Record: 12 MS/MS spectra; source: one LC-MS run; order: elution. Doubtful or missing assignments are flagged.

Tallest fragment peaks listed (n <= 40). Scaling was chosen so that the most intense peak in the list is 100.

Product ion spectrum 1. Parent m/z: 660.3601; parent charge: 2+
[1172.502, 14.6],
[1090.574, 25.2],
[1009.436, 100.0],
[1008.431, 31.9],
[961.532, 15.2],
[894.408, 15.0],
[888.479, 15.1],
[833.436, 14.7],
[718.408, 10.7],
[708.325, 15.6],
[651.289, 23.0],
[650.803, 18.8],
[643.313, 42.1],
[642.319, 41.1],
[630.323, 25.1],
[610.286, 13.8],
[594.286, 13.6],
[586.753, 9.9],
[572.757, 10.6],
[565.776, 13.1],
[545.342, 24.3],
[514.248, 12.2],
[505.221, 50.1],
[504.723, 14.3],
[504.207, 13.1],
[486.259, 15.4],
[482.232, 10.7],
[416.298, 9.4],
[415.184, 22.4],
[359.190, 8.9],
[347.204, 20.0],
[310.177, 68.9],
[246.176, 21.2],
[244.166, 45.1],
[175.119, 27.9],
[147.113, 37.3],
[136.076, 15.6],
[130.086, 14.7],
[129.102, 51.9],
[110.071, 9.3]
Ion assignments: 175.119 = y1 +R | 718.408 = y6 | 833.436 = y7 +D | 961.532 = y8 +K | 1090.574 = y9 +E | 359.190 = b3 +TKE
Leading candidate: TKEKDTTLEVR (0.90)
Formula: C55H98N16O21
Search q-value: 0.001

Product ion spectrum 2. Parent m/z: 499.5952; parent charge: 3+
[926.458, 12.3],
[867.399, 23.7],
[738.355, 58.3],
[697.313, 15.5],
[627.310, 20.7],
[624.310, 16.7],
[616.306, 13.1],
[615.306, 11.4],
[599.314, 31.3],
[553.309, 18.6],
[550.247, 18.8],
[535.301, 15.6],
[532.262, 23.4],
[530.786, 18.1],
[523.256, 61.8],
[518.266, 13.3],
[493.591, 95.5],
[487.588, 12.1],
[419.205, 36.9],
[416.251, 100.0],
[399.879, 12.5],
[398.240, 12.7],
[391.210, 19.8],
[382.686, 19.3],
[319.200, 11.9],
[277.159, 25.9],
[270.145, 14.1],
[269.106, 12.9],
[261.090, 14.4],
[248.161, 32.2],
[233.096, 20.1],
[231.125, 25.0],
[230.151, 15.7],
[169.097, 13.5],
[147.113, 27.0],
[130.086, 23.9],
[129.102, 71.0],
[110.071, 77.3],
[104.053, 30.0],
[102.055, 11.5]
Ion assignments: 147.113 = y1 +K | 248.161 = y2 +T | 319.200 = y3 +A | 416.251 = y4 +P | 553.309 = y5 +H | 277.159 = y5 2+ | 530.786 = y9 2+ | 599.314 = y10 2+ +H | 399.879 = y10 3+ | 129.102 = y1-H2O | 130.086 = y1-NH3 | 230.151 = y2-H2O | 398.240 = y4-H2O | 535.301 = y5-H2O | 419.205 = b4-H2O | 550.247 = b5-H2O | 697.313 = b6-H2O | 926.458 = b8-H2O | 532.262 = b9-H2O 2+ | 616.306 = b11-H2O 2+ | 102.055 = a1 | 493.591 = parent-H2O 3+ | 169.097 = PA internal | 269.106 = HM internal | 270.145 = PAT internal | 104.053 = imm(M) | 110.071 = imm(H)
Leading candidate: EGIHMFTKHPATK (0.99)
Formula: C67H105N19O18S
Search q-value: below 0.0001

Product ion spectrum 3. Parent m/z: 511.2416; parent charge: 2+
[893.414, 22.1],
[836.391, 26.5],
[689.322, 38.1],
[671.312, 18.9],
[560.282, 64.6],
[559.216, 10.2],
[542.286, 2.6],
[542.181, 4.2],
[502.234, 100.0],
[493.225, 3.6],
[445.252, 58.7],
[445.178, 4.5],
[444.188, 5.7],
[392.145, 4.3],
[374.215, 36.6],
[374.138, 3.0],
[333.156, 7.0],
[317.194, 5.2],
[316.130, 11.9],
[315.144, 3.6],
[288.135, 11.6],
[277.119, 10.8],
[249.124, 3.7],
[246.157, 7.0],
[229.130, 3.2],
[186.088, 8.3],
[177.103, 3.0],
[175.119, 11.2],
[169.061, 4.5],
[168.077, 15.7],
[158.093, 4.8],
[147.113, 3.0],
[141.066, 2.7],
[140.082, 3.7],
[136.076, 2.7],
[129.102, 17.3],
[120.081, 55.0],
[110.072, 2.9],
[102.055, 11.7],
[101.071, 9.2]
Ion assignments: 175.119 = y1 +R | 246.157 = y2 +A | 317.194 = y3 +A | 374.215 = y4 +G | 445.252 = y5 +A | 560.282 = y6 +D | 689.322 = y7 +E | 836.391 = y8 +F | 893.414 = y9 +G | 186.088 = b2 +QG | 333.156 = b3 +F | 229.130 = y2-NH3 | 671.312 = y7-H2O | 168.077 = b2-H2O | 169.061 = b2-NH3 | 315.144 = b3-H2O | 316.130 = b3-NH3 | 444.188 = b4-H2O | 559.216 = b5-H2O | 101.071 = a1 | 158.093 = a2 | 502.234 = parent-H2O 2+ | 249.124 = FE-CO internal | 277.119 = FE internal | 374.138 = FED-H2O internal | 392.145 = FED internal | 102.055 = imm(E) | 120.081 = imm(F)
Leading candidate: QGFEDAGAAR (0.99)
Formula: C42H64N14O16
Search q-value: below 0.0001

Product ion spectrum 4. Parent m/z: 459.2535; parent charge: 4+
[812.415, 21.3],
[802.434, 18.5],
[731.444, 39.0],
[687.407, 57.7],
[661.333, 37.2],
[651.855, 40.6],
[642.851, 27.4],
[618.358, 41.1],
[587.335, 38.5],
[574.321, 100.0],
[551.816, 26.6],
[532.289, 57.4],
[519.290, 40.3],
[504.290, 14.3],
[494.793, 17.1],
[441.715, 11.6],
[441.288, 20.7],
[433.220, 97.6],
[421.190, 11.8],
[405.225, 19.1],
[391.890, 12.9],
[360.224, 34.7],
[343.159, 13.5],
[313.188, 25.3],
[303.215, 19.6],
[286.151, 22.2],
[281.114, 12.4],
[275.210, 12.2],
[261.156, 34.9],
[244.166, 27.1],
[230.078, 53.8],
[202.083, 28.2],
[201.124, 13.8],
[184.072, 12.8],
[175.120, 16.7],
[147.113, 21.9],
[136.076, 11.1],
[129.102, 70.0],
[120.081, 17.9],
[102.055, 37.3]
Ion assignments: 175.120 = y1 +R | 303.215 = y2 +K | 519.290 = y4 +SE | 618.358 = y5 +V | 731.444 = y6 +I | 494.793 = y8 2+ +EK | 551.816 = y9 2+ +N | 587.335 = y10 2+ +A | 391.890 = y10 3+ | 651.855 = y11 2+ +E | 286.151 = b2 +RE | 433.220 = b3 +F | 532.289 = b4 +V | 661.333 = b5 +E | 642.851 = y11-H2O 2+ | 405.225 = a3 | 504.290 = a4 | 102.055 = imm(E) | 120.081 = imm(F)
Leading candidate: REFVEANEKIVSEKR (0.99)
Formula: C79H132N24O26
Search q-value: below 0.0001

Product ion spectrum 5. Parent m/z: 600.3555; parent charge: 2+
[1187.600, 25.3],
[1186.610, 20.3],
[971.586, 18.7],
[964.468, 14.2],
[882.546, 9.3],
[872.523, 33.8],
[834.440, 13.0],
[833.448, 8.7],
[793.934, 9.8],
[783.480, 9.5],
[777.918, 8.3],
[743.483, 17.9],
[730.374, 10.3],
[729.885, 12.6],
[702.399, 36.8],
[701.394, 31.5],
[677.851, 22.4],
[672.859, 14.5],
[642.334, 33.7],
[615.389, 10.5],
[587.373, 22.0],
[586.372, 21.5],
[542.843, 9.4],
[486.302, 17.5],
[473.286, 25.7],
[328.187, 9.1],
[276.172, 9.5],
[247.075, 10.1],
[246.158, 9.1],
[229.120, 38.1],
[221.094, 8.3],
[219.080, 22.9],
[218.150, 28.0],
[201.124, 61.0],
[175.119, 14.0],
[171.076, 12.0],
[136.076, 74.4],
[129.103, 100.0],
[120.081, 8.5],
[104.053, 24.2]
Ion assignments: 218.150 = y2 +KA | 615.389 = y6 | 743.483 = y7 +K | 872.523 = y8 +E | 971.586 = y9 +V | 486.302 = y9 2+ | 542.843 = y10 2+ +L | 229.120 = b2 +DL | 328.187 = b3 +V | 201.124 = a2
Leading candidate: DLVEKLNGLKA (0.99)
Formula: C53H94N14O17
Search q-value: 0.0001

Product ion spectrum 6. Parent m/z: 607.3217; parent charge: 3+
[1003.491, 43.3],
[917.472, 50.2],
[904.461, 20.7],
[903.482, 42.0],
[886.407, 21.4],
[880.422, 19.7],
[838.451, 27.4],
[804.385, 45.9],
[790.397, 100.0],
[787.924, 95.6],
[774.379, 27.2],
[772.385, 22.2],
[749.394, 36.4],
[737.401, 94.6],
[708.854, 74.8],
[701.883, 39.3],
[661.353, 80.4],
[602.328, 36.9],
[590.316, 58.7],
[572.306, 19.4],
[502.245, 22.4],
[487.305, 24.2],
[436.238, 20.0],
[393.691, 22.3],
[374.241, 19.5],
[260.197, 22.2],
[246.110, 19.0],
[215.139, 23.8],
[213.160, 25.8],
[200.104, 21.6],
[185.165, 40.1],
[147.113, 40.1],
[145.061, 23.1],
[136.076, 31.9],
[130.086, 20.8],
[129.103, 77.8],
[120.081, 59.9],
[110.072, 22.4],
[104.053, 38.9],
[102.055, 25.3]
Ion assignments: 147.113 = y1 +K | 260.197 = y2 +L | 374.241 = y3 +N | 590.316 = y5 +SE | 661.353 = y6 +A | 790.397 = y7 +E | 903.482 = y8 +I | 701.883 = y12 2+ | 737.401 = y13 2+ +A | 787.924 = y14 2+ +T | 838.451 = y15 2+ +T | 145.061 = b2 +SG | 246.110 = b3 +T | 804.385 = b8 | 917.472 = b9 +I | 129.103 = y1-H2O | 130.086 = y1-NH3 | 572.306 = y5-H2O | 772.385 = y7-H2O | 393.691 = b8-H2O 2+ | 102.055 = imm(E)
Leading candidate: SGTTATREIIEASENLK (0.99)
Formula: C75H130N22O30
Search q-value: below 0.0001

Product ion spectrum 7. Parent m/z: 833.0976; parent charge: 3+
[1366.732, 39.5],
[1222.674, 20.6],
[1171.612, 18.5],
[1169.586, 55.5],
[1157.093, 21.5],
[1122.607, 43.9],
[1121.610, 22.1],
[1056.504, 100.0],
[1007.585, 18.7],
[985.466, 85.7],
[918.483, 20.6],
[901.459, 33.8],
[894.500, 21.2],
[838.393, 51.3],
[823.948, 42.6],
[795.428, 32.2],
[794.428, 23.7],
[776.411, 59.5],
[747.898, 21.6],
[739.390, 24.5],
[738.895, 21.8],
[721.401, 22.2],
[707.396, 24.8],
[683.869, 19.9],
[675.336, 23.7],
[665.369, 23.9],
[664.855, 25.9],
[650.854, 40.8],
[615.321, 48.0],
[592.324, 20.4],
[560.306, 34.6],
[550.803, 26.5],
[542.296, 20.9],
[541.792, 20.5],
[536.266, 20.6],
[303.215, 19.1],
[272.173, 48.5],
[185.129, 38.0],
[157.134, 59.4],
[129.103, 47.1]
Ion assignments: 560.306 = y5 | 675.336 = y6 +D | 838.393 = y7 +Y | 985.466 = y8 +F | 1056.504 = y9 +A | 1169.586 = y10 +L | 1157.093 = y20 2+ | 185.129 = b2 +AL | 901.459 = b8 | 550.803 = b10 2+ +KA | 615.321 = b11 2+ +E | 664.855 = b12 2+ +V | 721.401 = b13 2+ +L | 129.103 = y1-H2O | 542.296 = y5-H2O | 541.792 = b10-H2O 2+ | 157.134 = a2
Leading candidate: ALMSDRLNKAEVLAFYDGNLEK (0.90)
Formula: C110H177N29O35S
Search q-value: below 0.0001

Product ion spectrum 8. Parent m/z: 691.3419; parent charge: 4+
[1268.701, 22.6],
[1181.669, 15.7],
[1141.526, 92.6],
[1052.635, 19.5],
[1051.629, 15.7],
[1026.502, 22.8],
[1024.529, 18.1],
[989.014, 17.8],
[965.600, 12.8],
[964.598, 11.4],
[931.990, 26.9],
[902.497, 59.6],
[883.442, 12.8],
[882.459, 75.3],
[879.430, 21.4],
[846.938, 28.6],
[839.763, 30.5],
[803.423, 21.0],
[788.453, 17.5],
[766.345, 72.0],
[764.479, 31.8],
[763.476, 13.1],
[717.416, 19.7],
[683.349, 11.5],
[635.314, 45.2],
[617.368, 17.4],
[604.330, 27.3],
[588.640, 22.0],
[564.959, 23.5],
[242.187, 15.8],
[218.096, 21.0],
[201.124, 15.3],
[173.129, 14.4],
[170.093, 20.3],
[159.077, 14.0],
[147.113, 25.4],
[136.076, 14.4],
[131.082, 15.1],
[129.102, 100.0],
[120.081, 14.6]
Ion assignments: 147.113 = y1 +K | 839.763 = y20 3+ | 883.442 = y21 3+ +M | 129.102 = y1-H2O | 218.096 = a2 | 120.081 = imm(F) | 136.076 = imm(Y)
Leading candidate: NMDQDVIDKYFDKLNDKEYQIK (0.60)
Likely also present: IKDFLPFDMEK, charge 2, m/z 691.86; its peaks: 242.187 = b2 | 617.368 = b5 | 766.345 = y6 | 879.430 = y7 | 1026.502 = y8 | 1141.526 = y9

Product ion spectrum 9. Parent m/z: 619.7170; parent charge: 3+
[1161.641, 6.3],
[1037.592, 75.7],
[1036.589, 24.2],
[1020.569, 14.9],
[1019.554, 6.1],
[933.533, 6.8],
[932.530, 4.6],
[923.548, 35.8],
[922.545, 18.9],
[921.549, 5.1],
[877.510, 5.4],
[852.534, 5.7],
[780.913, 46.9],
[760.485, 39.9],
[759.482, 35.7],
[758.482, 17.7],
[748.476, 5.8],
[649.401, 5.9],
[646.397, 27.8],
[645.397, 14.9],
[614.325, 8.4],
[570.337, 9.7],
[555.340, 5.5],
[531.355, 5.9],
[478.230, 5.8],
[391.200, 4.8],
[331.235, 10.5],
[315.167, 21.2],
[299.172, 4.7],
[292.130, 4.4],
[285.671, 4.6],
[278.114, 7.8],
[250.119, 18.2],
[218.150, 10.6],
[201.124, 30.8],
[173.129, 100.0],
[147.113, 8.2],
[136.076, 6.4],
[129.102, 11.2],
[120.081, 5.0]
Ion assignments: 649.401 = y5 | 748.476 = y6 +V | 877.510 = y7 +E | 852.534 = b7 | 555.340 = b9 2+ +KE | 120.081 = imm(F)
Leading candidate: IRNLLLEKEVLFTLR (0.90)
Formula: C86H149N23O22
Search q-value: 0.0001

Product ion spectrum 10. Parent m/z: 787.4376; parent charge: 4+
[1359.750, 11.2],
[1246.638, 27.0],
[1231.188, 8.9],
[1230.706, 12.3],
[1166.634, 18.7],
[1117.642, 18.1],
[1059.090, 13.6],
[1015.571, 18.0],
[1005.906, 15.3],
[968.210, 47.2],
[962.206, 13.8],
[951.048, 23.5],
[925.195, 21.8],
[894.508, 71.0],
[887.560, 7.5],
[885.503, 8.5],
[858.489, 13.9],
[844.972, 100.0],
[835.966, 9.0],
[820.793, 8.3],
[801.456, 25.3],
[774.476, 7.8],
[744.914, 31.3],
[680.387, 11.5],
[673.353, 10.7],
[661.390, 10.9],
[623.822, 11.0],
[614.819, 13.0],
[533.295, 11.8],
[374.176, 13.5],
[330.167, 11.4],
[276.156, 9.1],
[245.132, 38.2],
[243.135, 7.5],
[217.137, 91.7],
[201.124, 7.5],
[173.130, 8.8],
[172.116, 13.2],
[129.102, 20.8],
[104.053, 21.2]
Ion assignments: 276.156 = y2 +EK | 533.295 = y4 +KE | 661.390 = y5 +K | 774.476 = y6 +L | 887.560 = y7 +L | 1117.642 = y9 +TE | 680.387 = y11 2+ +EL | 744.914 = y12 2+ +E | 801.456 = y13 2+ +I | 844.972 = y14 2+ +S | 894.508 = y15 2+ +V | 951.048 = y16 2+ +I | 1015.571 = y17 2+ +E | 1059.090 = y18 2+ +S | 1166.634 = y20 2+ +NT | 820.793 = y21 3+ +K | 858.489 = y22 3+ +L | 925.195 = y24 3+ +SI | 968.210 = y25 3+ +E | 1005.906 = y26 3+ +L | 245.132 = b2 +ML | 374.176 = b3 +E | 1246.638 = b11 | 623.822 = b11 2+ | 129.102 = y1-H2O | 835.966 = y14-H2O 2+ | 885.503 = y15-H2O 2+ | 614.819 = b11-H2O 2+ | 217.137 = a2 | 173.130 = SI-CO internal | 201.124 = SI internal | 243.135 = LE internal | 330.167 = LES internal | 104.053 = imm(M)
Leading candidate: MLESILKNTSEIVSIEELTELLKKEEK (0.99)
Formula: C138H240N32O48S
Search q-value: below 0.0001

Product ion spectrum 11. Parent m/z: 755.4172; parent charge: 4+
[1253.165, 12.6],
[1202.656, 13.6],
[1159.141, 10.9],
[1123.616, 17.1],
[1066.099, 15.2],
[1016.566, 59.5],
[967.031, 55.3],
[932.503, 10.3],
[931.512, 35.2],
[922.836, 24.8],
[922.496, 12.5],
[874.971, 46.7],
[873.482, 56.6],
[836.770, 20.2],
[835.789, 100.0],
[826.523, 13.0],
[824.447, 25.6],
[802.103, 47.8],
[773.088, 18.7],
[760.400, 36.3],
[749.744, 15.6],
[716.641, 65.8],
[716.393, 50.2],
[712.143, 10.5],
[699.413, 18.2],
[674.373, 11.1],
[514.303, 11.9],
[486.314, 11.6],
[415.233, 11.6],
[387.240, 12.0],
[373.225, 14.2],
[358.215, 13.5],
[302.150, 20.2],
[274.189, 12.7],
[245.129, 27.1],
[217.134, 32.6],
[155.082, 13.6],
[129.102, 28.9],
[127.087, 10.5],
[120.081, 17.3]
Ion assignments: 674.373 = y11 2+ | 760.400 = y13 2+ +GD | 824.447 = y14 2+ +K | 874.971 = y15 2+ +T | 931.512 = y16 2+ +I | 967.031 = y17 2+ +A | 1016.566 = y18 2+ +V | 1066.099 = y19 2+ +V | 1123.616 = y20 2+ +D | 1159.141 = y21 2+ +A | 773.088 = y21 3+ | 1202.656 = y22 2+ +S | 802.103 = y22 3+ | 1253.165 = y23 2+ +T | 835.789 = y23 3+ | 873.482 = y24 3+ +L | 922.496 = y25 3+ +F | 716.393 = y26 4+ +P | 514.303 = b5 | 129.102 = a2 | 127.087 = GP-CO internal | 155.082 = GP internal | 217.134 = PF-CO internal | 245.129 = PF internal | 302.150 = GPF internal | 358.215 = PFL internal | 415.233 = GPFL internal | 120.081 = imm(F) | 716.641 = y26 4+ iso1 | 922.836 = y25 3+ iso1
Leading candidate: VGPFLTSADVVAITKGDIISQAEREVFR (0.99)
Formula: C135H220N36O42
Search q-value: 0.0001

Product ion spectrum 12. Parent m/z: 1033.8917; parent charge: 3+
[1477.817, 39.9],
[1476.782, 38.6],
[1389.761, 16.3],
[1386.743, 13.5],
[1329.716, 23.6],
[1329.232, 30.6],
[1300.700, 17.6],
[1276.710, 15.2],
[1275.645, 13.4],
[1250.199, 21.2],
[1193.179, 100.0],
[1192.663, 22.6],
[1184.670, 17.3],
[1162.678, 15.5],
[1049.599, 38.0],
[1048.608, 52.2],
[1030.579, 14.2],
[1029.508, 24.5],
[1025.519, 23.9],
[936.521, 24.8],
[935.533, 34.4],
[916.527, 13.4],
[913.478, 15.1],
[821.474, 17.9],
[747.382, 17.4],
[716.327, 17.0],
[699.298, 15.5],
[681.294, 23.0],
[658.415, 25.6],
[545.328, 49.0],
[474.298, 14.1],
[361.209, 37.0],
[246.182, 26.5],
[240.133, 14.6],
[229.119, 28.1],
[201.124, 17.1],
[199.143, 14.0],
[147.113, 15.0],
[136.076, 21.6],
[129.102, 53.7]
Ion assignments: 147.113 = y1 +K | 246.182 = y2 +V | 361.209 = y3 +D | 474.298 = y4 +I | 545.328 = y5 +A | 658.415 = y6 +I | 821.474 = y7 +Y | 935.533 = y8 +N | 1048.608 = y9 +L | 1389.761 = y12 +NNL | 1476.782 = y13 +S | 1192.663 = y21 2+ | 229.119 = b2 +LD | 716.327 = b7 | 129.102 = y1-H2O | 1030.579 = y9-H2O | 699.298 = b7-NH3 | 747.382 = b14-NH3 2+ | 201.124 = a2 | 136.076 = imm(Y)
Leading candidate: LDTNGTNPDLVEKLISNNLLNYIAIDVK (0.90)
Formula: C137H227N35O46
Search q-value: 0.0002

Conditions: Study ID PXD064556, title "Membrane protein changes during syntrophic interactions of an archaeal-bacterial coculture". The study's record names Nitratidesulfovibrio vulgaris str. Hildenborough and Methanococcus maripaludis S2. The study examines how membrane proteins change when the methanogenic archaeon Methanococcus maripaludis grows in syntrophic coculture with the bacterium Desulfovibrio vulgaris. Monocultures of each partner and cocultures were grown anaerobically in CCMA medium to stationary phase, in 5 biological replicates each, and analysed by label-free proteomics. Experimental condition: treatment: monoculture; material: whole cells; medium: CCMA medium, anaerobic, 37 °C; time: stationary phase. Proteins were cut into peptides with trypsin. Instrument = Orbitrap Exploris 480; fragmentation = HCD.